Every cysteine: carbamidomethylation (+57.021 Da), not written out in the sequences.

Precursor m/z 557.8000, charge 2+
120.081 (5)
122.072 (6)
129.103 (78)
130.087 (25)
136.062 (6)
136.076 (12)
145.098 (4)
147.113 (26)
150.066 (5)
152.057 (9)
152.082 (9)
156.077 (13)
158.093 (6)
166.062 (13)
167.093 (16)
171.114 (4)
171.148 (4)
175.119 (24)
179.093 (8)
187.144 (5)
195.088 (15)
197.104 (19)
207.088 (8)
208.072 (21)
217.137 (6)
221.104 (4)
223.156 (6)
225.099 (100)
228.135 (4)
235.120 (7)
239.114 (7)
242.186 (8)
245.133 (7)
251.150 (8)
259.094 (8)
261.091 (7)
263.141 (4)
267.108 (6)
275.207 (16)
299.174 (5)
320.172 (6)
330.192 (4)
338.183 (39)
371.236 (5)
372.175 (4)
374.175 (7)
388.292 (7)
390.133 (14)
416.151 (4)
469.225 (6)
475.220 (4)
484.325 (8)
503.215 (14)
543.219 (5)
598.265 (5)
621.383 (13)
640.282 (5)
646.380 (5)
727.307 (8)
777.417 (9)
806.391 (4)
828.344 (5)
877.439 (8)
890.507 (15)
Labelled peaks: 147.11 (y1 +K), 275.21 (y2 +K), 388.29 (y3 +L), 646.38 (y5 +EE), 777.42 (y6 +M), 890.51 (y7 +L), 225.10 (b2 +SH), 338.18 (b3 +L), 469.23 (b4 +M), 598.27 (b5 +E), 727.31 (b6 +E), 129.10 (y1-H2O), 130.09 (y1-NH3), 207.09 (b2-H2O), 320.17 (b3-H2O), 197.10 (a2), 372.18 (EEL internal), 374.18 (LME internal), 390.13 (MEE internal), 503.22 (LMEE internal)
Candidate: SHLMEELKK (near certain, 99%)
Intensity explained: 55% | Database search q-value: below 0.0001 | From protein: Signal recognition particle receptor FtsY (ftsY, B4EX04) | Taxon: Proteus mirabilis | Order taken from the database: S1-H2

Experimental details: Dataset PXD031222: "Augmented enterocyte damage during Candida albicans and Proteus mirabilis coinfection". Species in the dataset: Candida albicans and Proteus mirabilis HI4320. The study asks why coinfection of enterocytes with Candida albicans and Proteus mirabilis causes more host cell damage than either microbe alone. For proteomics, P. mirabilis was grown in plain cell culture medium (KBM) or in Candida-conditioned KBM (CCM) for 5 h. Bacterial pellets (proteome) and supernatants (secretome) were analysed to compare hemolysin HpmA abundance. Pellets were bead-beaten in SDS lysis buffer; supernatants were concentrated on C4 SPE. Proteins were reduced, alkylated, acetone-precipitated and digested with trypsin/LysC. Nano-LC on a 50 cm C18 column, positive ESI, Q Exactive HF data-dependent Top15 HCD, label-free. Sample details: strain: HI4320; medium: KBM cell culture medium; treatment: none (unconditioned medium); time: 5 h. Proteolysis: trypsin. Data acquired on Q Exactive HF.